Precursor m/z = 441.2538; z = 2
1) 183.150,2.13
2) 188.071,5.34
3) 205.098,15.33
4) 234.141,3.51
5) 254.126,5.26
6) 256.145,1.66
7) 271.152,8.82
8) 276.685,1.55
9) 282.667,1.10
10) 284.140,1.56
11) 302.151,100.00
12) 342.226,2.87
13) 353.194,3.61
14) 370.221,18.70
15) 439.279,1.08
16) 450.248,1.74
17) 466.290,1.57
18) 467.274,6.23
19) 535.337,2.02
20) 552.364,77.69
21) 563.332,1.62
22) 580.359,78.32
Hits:
#1 NRVPIPW - high, 99%
Elemental formula: C42H64N12O9 | Calculated mass: 880.4919 Da | Intensity explained: 95% | Bond coverage: 5 of 6 | Protein match: Tripeptidyl-peptidase 1 (TPP1, O14773) | Position in protein: 464-470 | Order taken from the database: N1-R2
Peak annotations: y1 +W = 205.098, y2 +P = 302.151, b2 +NR = 271.152, b3 +V = 370.221, b4 +P = 467.274, b4 2+ = 234.141, b5 +I = 580.359, y2-H2O = 284.140, b2-NH3 = 254.126, b3-NH3 = 353.194, b4-NH3 = 450.248, b5-NH3 = 563.332, a3 = 342.226, a4 = 439.279, a5 = 552.364

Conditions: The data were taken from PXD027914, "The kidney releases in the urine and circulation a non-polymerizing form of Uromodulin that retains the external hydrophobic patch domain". The origin of the sample is Homo sapiens. Sample conditions: method: Orbitrap Fusion Lumos, chymotrypsin digest, EThcD. The proteins had been digested by chymotrypsin. Ions fragmented via HCD.